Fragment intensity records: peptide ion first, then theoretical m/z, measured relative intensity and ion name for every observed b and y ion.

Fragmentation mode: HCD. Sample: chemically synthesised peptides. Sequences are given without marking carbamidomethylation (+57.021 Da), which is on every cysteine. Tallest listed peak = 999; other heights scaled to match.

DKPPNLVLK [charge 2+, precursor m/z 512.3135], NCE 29
147.113 : 65 "y1"
244.129 : 244 "b2"
260.197 : 40 "y2"
333.184 : 4 "b6++"
341.182 : 16 "b3"
342.226 : 7 "y6++"
359.265 : 7 "y3"
382.719 : 3 "b7++"
390.753 : 757 "y7++"
439.261 : 2 "b8++"
454.800 : 98 "y8++"
472.349 : 5 "y4"
552.278 : 3 "b5"
586.392 : 10 "y5"
665.362 : 10 "b6"
683.445 : 135 "y6"
764.430 : 17 "b7"
780.498 : 999 "y7"
877.514 : 18 "b8"

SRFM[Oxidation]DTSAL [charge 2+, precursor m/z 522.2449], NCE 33
132.102 : 999 "y1"
203.139 : 454 "y2"
244.140 : 72 "b2"
269.626 : 28 "b4++"
290.171 : 26 "y3"
327.139 : 74 "b5++"
377.663 : 156 "b6++"
391.209 : 70 "b3"
421.179 : 30 "b7++"
538.244 : 180 "b4"
653.271 : 453 "b5"
653.281 : 453 "y6"
754.319 : 247 "b6"
841.351 : 755 "b7"
912.388 : 719 "b8"

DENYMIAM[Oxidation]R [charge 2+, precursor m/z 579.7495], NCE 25
175.119 : 55 "y1"
245.077 : 406 "b2"
322.154 : 93 "y2"
359.120 : 464 "b3"
393.191 : 616 "y3"
400.693 : 18 "y6++"
457.715 : 101 "y7++"
506.276 : 674 "y4"
522.183 : 290 "b4"
637.316 : 999 "y5"
653.224 : 113 "b5"
766.308 : 37 "b6"
800.379 : 389 "y6"
837.345 : 10 "b7"
914.422 : 361 "y7"
984.380 : 4 "b8"

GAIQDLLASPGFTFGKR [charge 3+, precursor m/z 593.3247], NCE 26
129.066 : 44 "b2"
175.119 : 28 "y1"
242.150 : 434 "b3"
254.156 : 4 "y4++"
304.679 : 9 "y5++"
360.235 : 24 "y3"
370.208 : 57 "b4"
378.214 : 8 "y6++"
406.724 : 12 "y7++"
455.251 : 461 "y8++"
485.235 : 75 "b5"
498.767 : 427 "y9++"
534.285 : 518 "y10++"
590.827 : 562 "y11++"
598.320 : 75 "b6"
608.352 : 53 "y5"
647.369 : 367 "y12++"
704.883 : 999 "y13++"
711.404 : 46 "b7"
755.420 : 26 "y6"
768.912 : 880 "y14++"
782.441 : 17 "b8"
812.441 : 46 "y7"
825.454 : 137 "y15++"
909.494 : 333 "y8"
996.526 : 166 "y9"
1067.563 : 129 "y10"
1180.647 : 36 "y11"
1293.731 : 5 "y12"
1408.758 : 4 "y13"

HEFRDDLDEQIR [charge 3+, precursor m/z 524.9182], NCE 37
175.119 : 467 "y1"
267.109 : 308 "b2"
285.643 : 41 "b4++"
288.203 : 87 "y2"
343.156 : 124 "b5++"
400.670 : 564 "b6++"
414.177 : 27 "b3"
416.262 : 217 "y3"
457.212 : 44 "b7++"
514.725 : 288 "b8++"
545.304 : 625 "y4"
579.247 : 144 "b9++"
580.289 : 46 "y9++"
643.276 : 82 "b10++"
653.823 : 864 "y10++"
660.331 : 353 "y5"
685.305 : 12 "b5"
718.344 : 999 "y11++"
773.415 : 341 "y6"
800.332 : 44 "b6"
888.442 : 96 "y7"
913.416 : 14 "b7"
1003.469 : 125 "y8"
1028.443 : 48 "b8"
1157.486 : 40 "b9"
1285.544 : 11 "b10"

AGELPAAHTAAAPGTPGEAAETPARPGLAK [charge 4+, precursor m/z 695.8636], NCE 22
129.066 : 72 "b2"
147.113 : 8 "y1"
258.108 : 355 "b3"
371.193 : 269 "b4"
405.253 : 6 "y8++"
455.777 : 16 "y9++"
460.235 : 32 "b10++"
488.932 : 221 "y15+++"
495.754 : 138 "b11++"
522.614 : 30 "y16+++"
531.272 : 219 "b12++"
555.817 : 10 "y11++"
573.972 : 747 "y18+++"
579.799 : 27 "b13++"
591.336 : 19 "y12++"
597.651 : 86 "y19+++"
608.309 : 29 "b14++"
610.320 : 12 "b7"
621.330 : 14 "y20+++"
658.833 : 93 "b15++"
684.367 : 46 "y14++"
724.378 : 23 "y23+++"
732.894 : 416 "y15++"
771.736 : 15 "y25+++"
783.418 : 35 "y16++"
800.392 : 19 "b18++"
804.087 : 999 "y26+++"
809.499 : 21 "y8"
811.928 : 82 "y17++"
841.782 : 105 "y27+++"
860.455 : 523 "y18++"
884.796 : 47 "y28+++"
895.973 : 44 "y19++"
903.803 : 39 "y29+++"
919.463 : 19 "b10"
931.492 : 26 "y20++"
967.010 : 12 "y21++"
990.500 : 49 "b11"
1017.534 : 13 "y22++"
1061.537 : 201 "b12"
1316.659 : 22 "b15"
1317.667 : 12 "b29++"

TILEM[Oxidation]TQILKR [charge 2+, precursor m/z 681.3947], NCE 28
175.119 : 174 "y1"
215.139 : 525 "b2"
303.214 : 111 "y2"
328.223 : 133 "b3"
329.224 : 11 "y5++"
416.298 : 112 "y3"
453.266 : 79 "y7++"
457.266 : 64 "b4"
517.787 : 164 "y8++"
529.382 : 90 "y4"
574.329 : 999 "y9++"
604.301 : 24 "b5"
630.871 : 66 "y10++"
657.441 : 107 "y5"
758.488 : 227 "y6"
833.407 : 10 "b7"
905.524 : 233 "y7"
946.491 : 30 "b8"
1034.566 : 323 "y8"
1147.650 : 414 "y9"

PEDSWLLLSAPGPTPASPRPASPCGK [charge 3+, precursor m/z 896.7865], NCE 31
147.113 : 63 "y1"
204.134 : 38 "y2"
227.103 : 68 "b2"
342.130 : 182 "b3"
364.165 : 15 "y3"
429.162 : 83 "b4"
461.218 : 75 "y4"
528.766 : 24 "y10++"
612.811 : 111 "y12++"
711.862 : 68 "y14++"
716.340 : 44 "y7"
728.325 : 130 "b6"
740.372 : 97 "y15++"
788.899 : 999 "y16++"
824.417 : 184 "y17++"
841.409 : 85 "b7"
867.933 : 157 "y18++"
924.475 : 149 "y19++"
954.493 : 56 "b8"
969.493 : 65 "y9"
981.017 : 83 "y20++"
1037.559 : 65 "y21++"
1056.526 : 40 "y10"
1127.563 : 25 "y11"
1224.615 : 209 "y12"
1422.716 : 26 "y14"
1479.737 : 49 "y15"
1576.790 : 68 "y16"

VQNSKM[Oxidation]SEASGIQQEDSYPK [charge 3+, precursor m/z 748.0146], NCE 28
147.113 : 70 "y1"
228.134 : 450 "b2"
244.166 : 653 "y2"
342.177 : 53 "b3"
396.189 : 14 "b7++"
407.229 : 137 "y3"
429.209 : 62 "b4"
433.698 : 19 "y7++"
460.711 : 127 "b8++"
494.261 : 180 "y4"
496.229 : 144 "b9++"
497.727 : 160 "y8++"
539.745 : 79 "b10++"
554.269 : 136 "y9++"
568.256 : 352 "b11++"
582.780 : 24 "y10++"
609.288 : 213 "y5"
624.798 : 111 "b12++"
626.296 : 79 "y11++"
661.815 : 46 "y12++"
688.827 : 108 "b13++"
704.340 : 29 "b6"
738.330 : 407 "y6"
752.857 : 57 "b14++"
791.372 : 29 "b7"
817.378 : 22 "b15++"
866.389 : 705 "y7"
907.417 : 57 "y16++"
920.414 : 123 "b8"
950.933 : 69 "y17++"
991.451 : 191 "b9"
994.448 : 999 "y8"
999.939 : 103 "b18++"
1007.955 : 325 "y18++"
1071.984 : 22 "y19++"
1078.483 : 102 "b10"
1107.532 : 111 "y9"
1135.505 : 287 "b11"
1164.553 : 194 "y10"
1248.589 : 133 "b12"
1251.585 : 184 "y11"
1322.622 : 81 "y12"

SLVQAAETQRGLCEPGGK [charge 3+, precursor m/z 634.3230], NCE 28
147.113 : 18 "y1"
201.123 : 500 "b2"
204.134 : 24 "y2"
261.156 : 14 "y3"
300.192 : 124 "b3"
358.208 : 290 "y4"
428.250 : 27 "b4"
487.248 : 32 "y9++"
487.251 : 32 "y5"
499.287 : 24 "b5"
551.277 : 27 "y10++"
571.302 : 3 "b11++"
601.801 : 110 "y11++"
647.282 : 36 "y6"
666.322 : 133 "y12++"
701.841 : 463 "y13++"
737.359 : 999 "y14++"
772.380 : 4 "b14++"
801.389 : 841 "y15++"
817.387 : 25 "y8"
850.923 : 561 "y16++"
907.465 : 4 "y17++"
973.488 : 6 "y9"
1101.547 : 5 "y10"
1202.595 : 8 "y11"
1331.637 : 6 "y12"
1402.674 : 7 "y13"
1473.711 : 10 "y14"

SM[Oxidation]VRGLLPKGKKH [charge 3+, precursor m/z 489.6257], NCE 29
156.077 : 999 "y1"
235.075 : 24 "b2"
235.148 : 13 "y4++"
284.172 : 39 "y2"
299.195 : 14 "y5++"
330.679 : 73 "b6++"
347.722 : 743 "y6++"
387.221 : 47 "b7++"
404.264 : 44 "y7++"
412.267 : 21 "y3"
435.747 : 21 "b8++"
469.288 : 264 "y4"
499.794 : 12 "b9++"
528.305 : 19 "b10++"
547.266 : 12 "b5"
567.367 : 9 "y10++"
592.353 : 215 "b11++"
597.383 : 127 "y5"
616.901 : 27 "y11++"
656.400 : 710 "b12++"
660.350 : 282 "b6"
694.436 : 308 "y6"
773.434 : 451 "b7"
807.520 : 6 "y7"
998.582 : 23 "b9"
1055.603 : 10 "b10"

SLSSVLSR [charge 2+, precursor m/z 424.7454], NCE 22
175.119 : 7 "y1"
201.123 : 289 "b2"
262.151 : 31 "y2"
288.155 : 45 "b3"
324.687 : 31 "y6++"
375.187 : 6 "b4"
375.235 : 103 "y3"
381.229 : 11 "y7++"
474.303 : 58 "y4"
561.336 : 143 "y5"
648.367 : 999 "y6"
761.452 : 2 "y7"

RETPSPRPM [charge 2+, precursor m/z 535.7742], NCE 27
247.111 : 345 "y2"
286.145 : 73 "b5++"
286.151 : 73 "b2"
387.199 : 62 "b3"
412.722 : 999 "b7++"
461.249 : 74 "b8++"
500.265 : 34 "y4"
571.283 : 129 "b5"
684.350 : 91 "y6"
785.397 : 157 "y7"
914.440 : 162 "y8"